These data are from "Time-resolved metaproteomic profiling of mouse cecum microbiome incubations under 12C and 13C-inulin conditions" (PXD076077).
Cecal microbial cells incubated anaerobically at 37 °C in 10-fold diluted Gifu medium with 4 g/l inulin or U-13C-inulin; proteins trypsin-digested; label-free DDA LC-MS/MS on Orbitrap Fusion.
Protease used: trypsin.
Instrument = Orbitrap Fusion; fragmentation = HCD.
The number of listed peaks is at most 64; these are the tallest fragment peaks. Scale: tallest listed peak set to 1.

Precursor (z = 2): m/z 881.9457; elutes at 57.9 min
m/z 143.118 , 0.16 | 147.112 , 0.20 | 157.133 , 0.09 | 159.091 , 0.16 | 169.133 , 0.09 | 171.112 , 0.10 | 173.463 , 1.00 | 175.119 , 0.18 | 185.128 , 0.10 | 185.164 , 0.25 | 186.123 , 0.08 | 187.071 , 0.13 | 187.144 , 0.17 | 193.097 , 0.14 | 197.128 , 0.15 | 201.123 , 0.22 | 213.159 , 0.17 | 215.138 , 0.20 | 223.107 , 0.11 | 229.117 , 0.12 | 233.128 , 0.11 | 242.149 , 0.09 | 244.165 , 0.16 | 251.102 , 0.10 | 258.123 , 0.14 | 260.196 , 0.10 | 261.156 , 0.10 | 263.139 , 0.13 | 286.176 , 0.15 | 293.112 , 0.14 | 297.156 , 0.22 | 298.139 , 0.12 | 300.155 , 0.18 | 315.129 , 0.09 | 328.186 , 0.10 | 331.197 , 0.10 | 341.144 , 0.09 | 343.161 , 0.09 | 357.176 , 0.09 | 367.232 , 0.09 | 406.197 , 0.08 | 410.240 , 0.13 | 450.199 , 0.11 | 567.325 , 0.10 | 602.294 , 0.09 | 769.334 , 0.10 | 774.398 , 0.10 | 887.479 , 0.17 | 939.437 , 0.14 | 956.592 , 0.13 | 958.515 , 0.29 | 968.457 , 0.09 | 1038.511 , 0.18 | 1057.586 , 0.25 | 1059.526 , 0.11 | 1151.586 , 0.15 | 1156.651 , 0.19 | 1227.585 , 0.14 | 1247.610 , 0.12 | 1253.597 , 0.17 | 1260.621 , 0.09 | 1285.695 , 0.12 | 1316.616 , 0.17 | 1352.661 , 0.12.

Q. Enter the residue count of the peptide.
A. A total of 17 residues.

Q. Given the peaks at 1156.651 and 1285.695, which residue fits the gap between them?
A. The observed gap, 129.044, agrees with the residue mass of glutamate (E), 129.043.

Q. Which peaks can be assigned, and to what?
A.
958.515  y9
1057.586  y10
147.112  y1
1156.651  y11
887.479  y8
244.165  y2
1285.695  y12
774.398  y7
331.197  y3
315.129  b4

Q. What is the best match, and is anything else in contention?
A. GAEGYEVVAINDLTSPK (0.99)

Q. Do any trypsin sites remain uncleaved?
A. There are none.

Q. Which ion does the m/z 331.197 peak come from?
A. The m/z 331.197 peak is y3, meaning the last 3 residues (SPK), charge 1+.

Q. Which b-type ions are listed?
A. b4.

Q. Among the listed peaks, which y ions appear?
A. y1, y2, y3, y7, y8, y9, y10, y11 and y12.